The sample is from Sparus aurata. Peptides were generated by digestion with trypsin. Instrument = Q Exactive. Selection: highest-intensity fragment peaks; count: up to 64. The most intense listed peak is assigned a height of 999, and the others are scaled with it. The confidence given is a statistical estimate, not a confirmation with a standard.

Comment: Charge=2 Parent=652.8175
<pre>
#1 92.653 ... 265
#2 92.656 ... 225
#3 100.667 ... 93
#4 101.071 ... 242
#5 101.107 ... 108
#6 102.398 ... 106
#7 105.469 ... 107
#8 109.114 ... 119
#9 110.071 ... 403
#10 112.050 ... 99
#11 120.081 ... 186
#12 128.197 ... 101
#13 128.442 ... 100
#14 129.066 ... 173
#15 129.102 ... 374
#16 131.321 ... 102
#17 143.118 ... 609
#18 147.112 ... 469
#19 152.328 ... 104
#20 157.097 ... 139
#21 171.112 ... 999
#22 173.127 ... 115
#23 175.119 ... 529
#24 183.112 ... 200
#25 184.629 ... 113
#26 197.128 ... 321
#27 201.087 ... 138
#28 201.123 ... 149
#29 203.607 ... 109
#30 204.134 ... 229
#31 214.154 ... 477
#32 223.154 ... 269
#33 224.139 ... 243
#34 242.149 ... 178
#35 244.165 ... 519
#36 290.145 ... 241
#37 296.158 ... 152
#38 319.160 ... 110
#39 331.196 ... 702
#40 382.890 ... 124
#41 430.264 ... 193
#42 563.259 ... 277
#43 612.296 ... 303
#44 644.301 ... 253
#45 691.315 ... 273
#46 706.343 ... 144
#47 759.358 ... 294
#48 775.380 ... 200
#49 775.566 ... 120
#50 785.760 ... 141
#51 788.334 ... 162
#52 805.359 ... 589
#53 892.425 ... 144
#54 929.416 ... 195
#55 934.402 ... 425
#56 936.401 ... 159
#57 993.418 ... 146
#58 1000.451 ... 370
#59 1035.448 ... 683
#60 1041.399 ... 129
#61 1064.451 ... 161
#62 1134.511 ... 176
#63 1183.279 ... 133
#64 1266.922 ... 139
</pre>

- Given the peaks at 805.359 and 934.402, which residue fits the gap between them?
  Spacing 129.043 -> glutamate (E), residue mass 129.043.

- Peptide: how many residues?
  11 residues long.

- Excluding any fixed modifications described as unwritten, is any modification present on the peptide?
  Yep: carbamidomethylation on C8.

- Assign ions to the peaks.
  - 175.119: y1
- 290.145: y2
- 563.259: y4
- 691.315: y5
- 805.359: y6
- 934.402: y7
- 1035.448: y8
- 1134.511: y9
- 171.112: b2
- 788.334: y6-NH3
- 143.118: a2
- 644.301: precursor-NH3 2+
- 101.071: imm. Q

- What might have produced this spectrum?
  AVVTENQC[Carbamidomethyl]IDR [99%]

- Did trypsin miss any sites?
  It has none.